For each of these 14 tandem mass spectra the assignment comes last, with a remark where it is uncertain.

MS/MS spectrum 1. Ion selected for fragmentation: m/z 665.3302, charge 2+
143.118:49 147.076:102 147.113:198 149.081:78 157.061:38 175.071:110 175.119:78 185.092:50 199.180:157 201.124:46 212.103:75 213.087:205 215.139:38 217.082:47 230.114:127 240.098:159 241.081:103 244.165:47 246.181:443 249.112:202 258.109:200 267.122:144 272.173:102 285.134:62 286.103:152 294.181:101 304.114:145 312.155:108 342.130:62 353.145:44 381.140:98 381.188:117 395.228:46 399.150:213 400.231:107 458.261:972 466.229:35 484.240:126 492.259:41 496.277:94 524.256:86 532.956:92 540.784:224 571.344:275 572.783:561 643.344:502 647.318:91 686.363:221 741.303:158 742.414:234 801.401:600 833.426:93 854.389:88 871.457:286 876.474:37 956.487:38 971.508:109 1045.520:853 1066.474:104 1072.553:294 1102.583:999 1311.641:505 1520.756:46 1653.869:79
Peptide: QETGIDDIPDVK
Match probability: 0.99
Molecular formula: C56H92N14O23
Calculated monoisotopic mass: 1328.6460 Da
Cleavages seen: 7 of 11
Assignments:
147.113,y1+
246.181,y2+
458.261,y4+
571.344,y5+
801.401,y7+
971.508,y9+
1072.553,y10+
258.109,b2+
240.098,b2-H2O+
241.081,b2-NH3+
342.130,b3-NH3+
399.150,b4-NH3+
741.303,b7-H2O+
854.389,b8-H2O+
1066.474,b10-H2O+
230.114,a2+
312.155,internal PDV

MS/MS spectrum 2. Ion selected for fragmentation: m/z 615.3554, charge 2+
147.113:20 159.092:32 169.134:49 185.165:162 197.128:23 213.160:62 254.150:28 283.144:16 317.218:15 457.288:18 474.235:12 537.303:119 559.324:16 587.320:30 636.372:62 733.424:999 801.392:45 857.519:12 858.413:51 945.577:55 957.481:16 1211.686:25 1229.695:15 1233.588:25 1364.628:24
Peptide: QMLSLGIKPSR
Match probability: 0.60
Alternatives: none of these (0.40)
Assignments:
857.519,y8+

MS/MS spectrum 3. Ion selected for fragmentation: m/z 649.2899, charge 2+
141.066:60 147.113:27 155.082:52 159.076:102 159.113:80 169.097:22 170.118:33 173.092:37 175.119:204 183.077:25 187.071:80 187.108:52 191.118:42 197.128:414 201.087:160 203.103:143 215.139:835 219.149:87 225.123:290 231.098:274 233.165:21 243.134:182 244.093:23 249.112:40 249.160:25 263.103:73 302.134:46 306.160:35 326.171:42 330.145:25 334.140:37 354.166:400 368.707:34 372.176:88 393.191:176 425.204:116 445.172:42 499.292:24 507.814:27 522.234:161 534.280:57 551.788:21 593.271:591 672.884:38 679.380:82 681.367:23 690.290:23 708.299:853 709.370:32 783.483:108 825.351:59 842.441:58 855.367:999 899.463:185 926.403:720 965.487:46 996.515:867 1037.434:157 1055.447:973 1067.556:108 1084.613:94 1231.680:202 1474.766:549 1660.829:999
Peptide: EIEAFDAESMR
Match probability: 0.99
Molecular formula: C54H84N14O21S
Calculated monoisotopic mass: 1296.5656 Da
Cleavages seen: 9 of 10
Assignments:
175.119,y1+
306.160,y2+
393.191,y3+
522.234,y4+
593.271,y5+
708.299,y6+
855.367,y7+
926.403,y8+
1055.447,y9+
243.134,b2+
372.176,b3+
690.290,y6-H2O+
1037.434,y9-H2O+
225.123,b2-H2O+
354.166,b3-H2O+
425.204,b4-H2O+
215.139,a2+
159.076,internal DA-CO
173.092,internal EA-CO
183.077,internal EA-H2O
187.071,internal DA
201.087,internal EA
263.103,internal FD
334.140,internal AFD

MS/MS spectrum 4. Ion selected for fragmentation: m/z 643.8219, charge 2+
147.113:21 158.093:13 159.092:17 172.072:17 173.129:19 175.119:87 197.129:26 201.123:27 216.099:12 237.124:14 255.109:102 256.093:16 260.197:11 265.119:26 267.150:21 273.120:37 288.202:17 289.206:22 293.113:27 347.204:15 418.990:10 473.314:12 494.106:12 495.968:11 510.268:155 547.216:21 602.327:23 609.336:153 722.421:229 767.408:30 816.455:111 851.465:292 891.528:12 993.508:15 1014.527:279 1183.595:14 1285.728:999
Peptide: NGTYELVYTAR
Match probability: 0.99
Molecular formula: C57H87N15O19
Calculated monoisotopic mass: 1285.6303 Da
Cleavages seen: 8 of 10
Assignments:
175.119,y1+
347.204,y3+
510.268,y4+
609.336,y5+
722.421,y6+
851.465,y7+
1014.527,y8+
172.072,b2+
273.120,b3+
158.093,y1-NH3+
255.109,b3-H2O+
256.093,b3-NH3+
547.216,b5-H2O+
237.124,internal TY-CO
265.119,internal TY
293.113,internal YE

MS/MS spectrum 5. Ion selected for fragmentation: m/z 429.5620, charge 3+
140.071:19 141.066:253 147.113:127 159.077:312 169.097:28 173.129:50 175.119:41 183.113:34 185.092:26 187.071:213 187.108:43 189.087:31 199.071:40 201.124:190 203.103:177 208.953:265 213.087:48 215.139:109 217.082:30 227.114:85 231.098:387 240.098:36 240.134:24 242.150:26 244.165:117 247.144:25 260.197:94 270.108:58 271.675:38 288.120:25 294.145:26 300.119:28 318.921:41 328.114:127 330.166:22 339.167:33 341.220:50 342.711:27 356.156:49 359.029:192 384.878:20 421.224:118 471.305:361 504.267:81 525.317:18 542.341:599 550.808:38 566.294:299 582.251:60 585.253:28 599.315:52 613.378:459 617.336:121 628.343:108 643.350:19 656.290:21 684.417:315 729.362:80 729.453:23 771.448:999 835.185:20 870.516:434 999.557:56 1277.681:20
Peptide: ADTEVSAAAARPK
Match probability: 0.99
Molecular formula: C53H91N17O20
Calculated monoisotopic mass: 1285.6626 Da
Cleavages seen: 10 of 12
Assignments:
147.113,y1+
244.165,y2+
471.305,y4+
542.341,y5+
271.675,y5++
613.378,y6+
684.417,y7+
342.711,y7++
771.448,y8+
870.516,y9+
999.557,y10+
550.808,y11++
187.071,b2+
288.120,b3+
525.317,y5-NH3+
599.315,y12-H2O++
270.108,b3-H2O+
585.253,b6-H2O+
656.290,b7-H2O+
159.077,a2+
169.097,internal VS-H2O
187.108,internal VS
189.087,internal DT-CO
199.071,internal DT-H2O
203.103,internal TE-CO
213.087,internal TE-H2O
217.082,internal DT
231.098,internal TE
330.166,internal TEV

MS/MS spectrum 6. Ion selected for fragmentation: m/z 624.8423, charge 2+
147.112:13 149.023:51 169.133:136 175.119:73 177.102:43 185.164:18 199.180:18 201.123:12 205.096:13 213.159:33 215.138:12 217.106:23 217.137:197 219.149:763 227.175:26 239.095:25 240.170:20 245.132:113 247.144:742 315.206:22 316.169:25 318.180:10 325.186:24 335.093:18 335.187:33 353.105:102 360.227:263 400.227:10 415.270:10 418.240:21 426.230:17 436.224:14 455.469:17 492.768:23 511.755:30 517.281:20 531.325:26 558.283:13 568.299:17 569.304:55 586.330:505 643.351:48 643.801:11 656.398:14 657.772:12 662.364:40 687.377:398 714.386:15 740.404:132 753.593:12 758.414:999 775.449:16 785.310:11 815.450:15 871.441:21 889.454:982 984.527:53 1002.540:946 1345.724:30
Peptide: FVLMATPNLSR
Match probability: 0.99
Molecular formula: C56H93N15O15S
Calculated monoisotopic mass: 1247.6696 Da
Cleavages seen: 6 of 10
Assignments:
175.119,y1+
586.330,y5+
687.377,y6+
758.414,y7+
889.454,y8+
1002.540,y9+
247.144,b2+
360.227,b3+
569.304,y5-NH3+
335.187,y6-H2O++
740.404,y7-H2O+
871.441,y8-H2O+
436.224,y8-H2O++
984.527,y9-H2O+
492.768,y9-H2O++
219.149,a2+
185.164,internal VL-CO
201.123,internal LS
213.159,internal VL
217.137,internal LM-CO
245.132,internal LM
316.169,internal LMA
325.186,internal PNL
426.230,internal TPNL

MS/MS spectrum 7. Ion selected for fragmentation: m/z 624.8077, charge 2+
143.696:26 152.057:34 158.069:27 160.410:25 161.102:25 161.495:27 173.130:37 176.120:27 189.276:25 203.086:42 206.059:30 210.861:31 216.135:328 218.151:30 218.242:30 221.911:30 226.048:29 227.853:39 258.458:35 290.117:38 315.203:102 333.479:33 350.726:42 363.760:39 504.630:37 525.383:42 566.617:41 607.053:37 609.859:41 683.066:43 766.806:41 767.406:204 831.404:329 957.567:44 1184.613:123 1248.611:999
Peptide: AMSKPM(+15.99)GGSAPAK
Match probability: 0.90
Molecular formula: C51H89N15O17S2
Calculated monoisotopic mass: 1247.6002 Da
Cleavages seen: 5 of 12
Assignments:
218.151,y2+
315.203,y3+
831.404,y9+
203.086,b2+
290.117,b3+
767.406,y9-CH4SO+
1248.611,p+

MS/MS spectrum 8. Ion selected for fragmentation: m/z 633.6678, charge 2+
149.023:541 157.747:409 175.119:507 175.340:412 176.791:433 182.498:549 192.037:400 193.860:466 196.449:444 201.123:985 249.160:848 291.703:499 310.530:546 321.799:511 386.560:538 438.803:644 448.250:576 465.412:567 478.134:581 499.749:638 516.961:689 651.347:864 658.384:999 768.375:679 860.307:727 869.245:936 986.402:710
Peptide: unidentified

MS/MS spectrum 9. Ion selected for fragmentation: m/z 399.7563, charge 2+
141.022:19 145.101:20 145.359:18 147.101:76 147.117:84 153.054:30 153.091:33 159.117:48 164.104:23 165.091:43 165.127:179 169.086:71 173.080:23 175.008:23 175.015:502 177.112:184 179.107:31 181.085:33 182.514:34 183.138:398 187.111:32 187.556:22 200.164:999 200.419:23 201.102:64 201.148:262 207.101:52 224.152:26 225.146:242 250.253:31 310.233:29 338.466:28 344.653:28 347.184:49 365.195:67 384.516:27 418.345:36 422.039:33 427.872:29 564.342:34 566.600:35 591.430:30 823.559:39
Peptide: no reliable match

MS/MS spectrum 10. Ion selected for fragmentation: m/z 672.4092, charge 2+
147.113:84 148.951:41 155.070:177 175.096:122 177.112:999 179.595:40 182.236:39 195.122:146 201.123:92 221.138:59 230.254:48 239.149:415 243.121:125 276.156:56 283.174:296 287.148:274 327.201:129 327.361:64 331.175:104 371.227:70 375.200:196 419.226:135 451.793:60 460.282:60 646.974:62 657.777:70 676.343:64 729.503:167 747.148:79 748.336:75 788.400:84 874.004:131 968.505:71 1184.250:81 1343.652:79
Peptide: no reliable match

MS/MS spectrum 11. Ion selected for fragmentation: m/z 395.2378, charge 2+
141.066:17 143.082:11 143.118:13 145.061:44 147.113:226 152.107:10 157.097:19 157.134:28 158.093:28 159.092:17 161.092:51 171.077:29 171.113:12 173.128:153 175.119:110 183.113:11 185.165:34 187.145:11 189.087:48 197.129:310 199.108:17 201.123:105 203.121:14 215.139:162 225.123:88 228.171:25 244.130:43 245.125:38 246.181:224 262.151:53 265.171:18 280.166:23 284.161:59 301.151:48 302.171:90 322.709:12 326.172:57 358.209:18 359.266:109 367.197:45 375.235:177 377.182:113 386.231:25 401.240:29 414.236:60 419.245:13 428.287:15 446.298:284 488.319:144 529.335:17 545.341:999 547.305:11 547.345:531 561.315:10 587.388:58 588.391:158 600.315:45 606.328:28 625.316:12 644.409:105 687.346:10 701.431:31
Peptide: ELTSLVK
Match probability: 0.90
Molecular formula: C35H64N8O12
Calculated monoisotopic mass: 788.4644 Da
Cleavages seen: 5 of 6
Assignments:
147.113,y1+
246.181,y2+
359.266,y3+
446.298,y4+
547.345,y5+
228.171,y2-H2O+
428.287,y4-H2O+
529.335,y5-H2O+
265.171,y5-H2O++
225.123,b2-H2O+
326.172,b3-H2O+
215.139,a2+
386.231,p-H2O++
284.161,internal LTS-H2O
302.171,internal LTS
401.240,internal TSLV

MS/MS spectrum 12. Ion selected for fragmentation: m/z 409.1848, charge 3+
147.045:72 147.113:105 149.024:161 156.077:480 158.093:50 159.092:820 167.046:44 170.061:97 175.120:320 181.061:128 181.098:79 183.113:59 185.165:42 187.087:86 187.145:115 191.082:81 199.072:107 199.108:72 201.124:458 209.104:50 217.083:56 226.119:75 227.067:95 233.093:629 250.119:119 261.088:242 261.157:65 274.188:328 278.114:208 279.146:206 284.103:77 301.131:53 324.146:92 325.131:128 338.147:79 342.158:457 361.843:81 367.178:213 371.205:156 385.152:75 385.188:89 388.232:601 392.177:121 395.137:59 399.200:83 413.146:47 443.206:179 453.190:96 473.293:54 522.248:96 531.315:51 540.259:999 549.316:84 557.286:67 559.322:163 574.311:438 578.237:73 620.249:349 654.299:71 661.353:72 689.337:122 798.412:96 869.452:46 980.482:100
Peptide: not identified

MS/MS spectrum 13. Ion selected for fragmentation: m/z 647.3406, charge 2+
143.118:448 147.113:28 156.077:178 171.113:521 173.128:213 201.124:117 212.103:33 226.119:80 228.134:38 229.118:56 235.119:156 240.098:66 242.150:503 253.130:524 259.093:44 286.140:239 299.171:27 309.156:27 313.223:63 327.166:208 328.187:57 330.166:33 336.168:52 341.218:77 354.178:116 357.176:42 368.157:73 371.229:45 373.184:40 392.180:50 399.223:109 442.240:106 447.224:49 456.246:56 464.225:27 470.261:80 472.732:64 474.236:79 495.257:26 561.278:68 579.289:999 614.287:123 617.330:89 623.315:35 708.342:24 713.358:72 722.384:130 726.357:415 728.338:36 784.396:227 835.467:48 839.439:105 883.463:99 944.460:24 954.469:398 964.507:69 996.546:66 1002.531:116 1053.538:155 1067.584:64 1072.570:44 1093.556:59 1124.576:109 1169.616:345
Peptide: unidentified

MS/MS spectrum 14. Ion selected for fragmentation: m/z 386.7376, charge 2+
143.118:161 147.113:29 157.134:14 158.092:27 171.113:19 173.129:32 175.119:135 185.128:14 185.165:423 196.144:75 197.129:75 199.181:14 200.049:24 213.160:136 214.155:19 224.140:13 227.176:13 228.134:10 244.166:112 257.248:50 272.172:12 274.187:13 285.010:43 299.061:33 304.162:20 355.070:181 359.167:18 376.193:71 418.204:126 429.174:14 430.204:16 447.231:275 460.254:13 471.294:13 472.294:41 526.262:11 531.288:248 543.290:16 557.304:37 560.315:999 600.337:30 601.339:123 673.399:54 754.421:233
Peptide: VILASNR
Match probability: 0.90
Molecular formula: C33H61N11O10
Calculated monoisotopic mass: 771.4603 Da
Cleavages seen: 5 of 6
Assignments:
175.119,y1+
376.193,y3+
447.231,y4+
560.315,y5+
673.399,y6+
213.160,b2+
158.092,y1-NH3+
359.167,y3-NH3+
430.204,y4-NH3+
543.290,y5-NH3+
185.165,a2+
157.134,internal LA-CO
185.128,internal LA
199.181,internal IL-CO
227.176,internal IL

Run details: The sample is from Mus musculus. The protein sample was treated with trypsin for digestion. Run on Q Exactive HF. The peak lists were processed by MaxQuant, which moves fragments of known charge to their 1+ m/z.